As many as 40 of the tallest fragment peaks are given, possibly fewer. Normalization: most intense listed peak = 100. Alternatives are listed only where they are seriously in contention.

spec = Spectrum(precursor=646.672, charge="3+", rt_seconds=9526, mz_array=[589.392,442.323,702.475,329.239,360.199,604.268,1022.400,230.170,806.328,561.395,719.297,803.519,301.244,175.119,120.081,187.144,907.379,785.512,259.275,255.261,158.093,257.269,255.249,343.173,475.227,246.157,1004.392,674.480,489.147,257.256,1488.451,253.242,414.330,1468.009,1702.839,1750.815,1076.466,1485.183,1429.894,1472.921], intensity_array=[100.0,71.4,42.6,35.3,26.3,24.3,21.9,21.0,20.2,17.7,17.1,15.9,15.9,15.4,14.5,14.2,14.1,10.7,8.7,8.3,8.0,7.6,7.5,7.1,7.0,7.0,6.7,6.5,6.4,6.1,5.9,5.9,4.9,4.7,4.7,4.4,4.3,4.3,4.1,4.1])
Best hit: [TMT6plex]-VLFITLDTSDEDNAR
Probability correct: 0.99
Competing matches: n/a
PTMs: a TMT 6/10/11-plex tag on the N-terminus | Calculated mass: 1936.9945 Da | Share of listed intensity explained: 84% | Order taken from the database: none
Peak identities:
ion	m/z
b3	589.392
b2	442.323
b4	702.475
b1	329.239
y3	360.199
y5	604.268
y9	1022.400
cleaved tag	230.170
y7	806.328
a3	561.395
y6	719.297
b5	803.519
a1	301.244
y1	175.119
F immonium	120.081
y8	907.379
b5-H2O	785.512
y1-NH3	158.093
y3-NH3	343.173
y4	475.227
y2	246.157
y9-H2O	1004.392
a4	674.480
a2	414.330

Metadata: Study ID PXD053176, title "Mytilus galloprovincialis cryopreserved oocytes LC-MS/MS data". Taxon: Mytilus galloprovincialis. The protease here was trypsin. Measurements were performed with LTQ Orbitrap Elite as the instrument.